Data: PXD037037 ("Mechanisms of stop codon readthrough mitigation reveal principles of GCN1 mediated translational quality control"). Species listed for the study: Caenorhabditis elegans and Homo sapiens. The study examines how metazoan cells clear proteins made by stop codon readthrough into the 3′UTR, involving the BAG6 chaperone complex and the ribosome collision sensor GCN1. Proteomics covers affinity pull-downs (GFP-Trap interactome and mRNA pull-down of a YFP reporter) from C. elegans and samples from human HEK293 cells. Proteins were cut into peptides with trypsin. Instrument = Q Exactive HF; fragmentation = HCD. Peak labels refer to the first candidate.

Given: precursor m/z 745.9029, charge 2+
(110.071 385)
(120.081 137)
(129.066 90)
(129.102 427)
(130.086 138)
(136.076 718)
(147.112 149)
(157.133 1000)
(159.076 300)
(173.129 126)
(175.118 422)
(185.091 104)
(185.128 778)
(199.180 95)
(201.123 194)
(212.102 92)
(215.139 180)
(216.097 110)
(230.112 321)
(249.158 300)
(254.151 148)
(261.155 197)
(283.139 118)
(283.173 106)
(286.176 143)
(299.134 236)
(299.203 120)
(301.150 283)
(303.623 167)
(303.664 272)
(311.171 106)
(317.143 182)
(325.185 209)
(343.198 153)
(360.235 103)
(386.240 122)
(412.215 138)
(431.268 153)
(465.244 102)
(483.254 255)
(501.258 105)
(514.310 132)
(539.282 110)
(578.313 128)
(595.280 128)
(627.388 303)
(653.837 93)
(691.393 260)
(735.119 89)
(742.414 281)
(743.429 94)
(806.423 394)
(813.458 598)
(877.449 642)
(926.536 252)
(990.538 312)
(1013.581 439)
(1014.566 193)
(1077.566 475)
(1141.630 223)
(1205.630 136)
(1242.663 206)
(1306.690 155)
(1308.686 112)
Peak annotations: 175.118 (y1), 360.235 (y2), 431.268 (y3), 578.313 (y4), 691.393 (y5), 806.423 (y6), 877.449 (y7), 990.538 (y8), 1077.566 (y9), 539.282 (y9^2+), 1205.630 (y11), 1306.690 (y12), 653.837 (y12^2+), 185.128 (b2), 286.176 (b3), 343.198 (b4), 501.258 (b6), 514.310 (y4-CH4SO), 627.388 (y5-CH4SO), 742.414 (y6-CH4SO), 813.458 (y7-CH4SO), 926.536 (y8-CH4SO), 1141.630 (y11-CH4SO), 325.185 (b4-H2O), 483.254 (b6-H2O), 157.133 (a2), 212.102 (TGA-H2O internal), 216.097 (GAS internal), 230.112 (TGA internal), 317.143 (TGAS internal)
Candidates, best first: {"AITGASLADIM[Oxidation]AK[Carbamidomethyl]R": "strong, 90%"}
Modified residues: oxidation on M11 and carbamidomethylation on K13
Chemical formula: C62H111N19O21S
Matched intensity: 56%
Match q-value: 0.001
Protein's organism: Homo sapiens